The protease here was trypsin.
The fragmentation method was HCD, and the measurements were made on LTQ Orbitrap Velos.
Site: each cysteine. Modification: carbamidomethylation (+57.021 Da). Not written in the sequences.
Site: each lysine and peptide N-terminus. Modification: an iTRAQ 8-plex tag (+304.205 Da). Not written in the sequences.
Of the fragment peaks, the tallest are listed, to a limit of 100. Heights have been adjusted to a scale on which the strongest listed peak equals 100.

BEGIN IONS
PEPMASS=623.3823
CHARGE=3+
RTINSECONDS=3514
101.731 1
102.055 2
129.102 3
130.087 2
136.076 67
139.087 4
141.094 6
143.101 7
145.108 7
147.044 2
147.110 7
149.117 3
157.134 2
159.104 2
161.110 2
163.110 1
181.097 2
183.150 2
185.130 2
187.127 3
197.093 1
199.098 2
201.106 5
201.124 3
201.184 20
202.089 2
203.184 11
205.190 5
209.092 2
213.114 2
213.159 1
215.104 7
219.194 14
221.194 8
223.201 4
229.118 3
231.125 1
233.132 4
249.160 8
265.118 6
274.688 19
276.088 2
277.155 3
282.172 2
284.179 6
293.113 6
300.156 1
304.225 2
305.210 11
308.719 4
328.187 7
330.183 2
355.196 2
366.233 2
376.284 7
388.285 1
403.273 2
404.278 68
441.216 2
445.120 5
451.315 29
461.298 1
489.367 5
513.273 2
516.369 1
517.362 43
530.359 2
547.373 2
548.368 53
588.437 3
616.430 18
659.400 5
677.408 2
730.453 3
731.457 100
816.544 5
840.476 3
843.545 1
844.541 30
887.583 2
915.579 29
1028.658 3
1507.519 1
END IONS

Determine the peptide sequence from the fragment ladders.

The precursor is at m/z 623.3823, its charge is 3+, and its neutral mass is 1867.125 Da.

Start at 19.018 (water plus a proton) and follow the y series from the C-terminus:
y1 451.315: +432.297 = K(+304.21)
y2 548.368: +97.053 = P
y3 677.408: +129.040 = E
y4 840.476: +163.068 = Y
What is left from the last y ion to MH+: 1027.66 = a gap, not read here

The b ions, taken from the N-terminus, build up from a proton (1.007):
b1 404.278: +403.271 = V with the terminal +304.21
b2 517.362: +113.084 = L/I
b3 616.430: +99.068 = V
b4 731.457: +115.027 = D
b5 844.541: +113.084 = L/I
b6 915.579: +71.038 = A
b7 1028.658: +113.079 = L/I

VLVDLAIYEPK is the matched peptide, and its calculated mass is 1867.128 Da. The masses do not tell L from I, so that choice is not read from the ladders.

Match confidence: 99%
Fragment matches: 451.315 -> y1+; 548.368 -> y2+; 274.688 -> y2++; 677.408 -> y3+; 840.476 -> y4+; 404.278 -> b1+; 517.362 -> b2+; 616.430 -> b3+; 731.457 -> b4+; 844.541 -> b5+; 915.579 -> b6+; 1028.658 -> b7+; 530.359 -> y2-H2O+; 659.400 -> y3-H2O+; 376.284 -> a1+; 489.367 -> a2+; 588.437 -> a3+; 816.544 -> a5+; 887.583 -> a6+; 157.134 -> internal LA-CO; 185.130 -> internal LA; 201.124 -> internal DL-CO; 213.159 -> internal LV; 215.104 -> internal VD; 229.118 -> internal DL; 249.160 -> internal IY-CO; 265.118 -> internal YE-CO; 277.155 -> internal IY; 293.113 -> internal YE; 300.156 -> internal DLA; 328.187 -> internal LVD; 102.055 -> Imm-E; 136.076 -> Imm-Y; 305.210 -> tag ion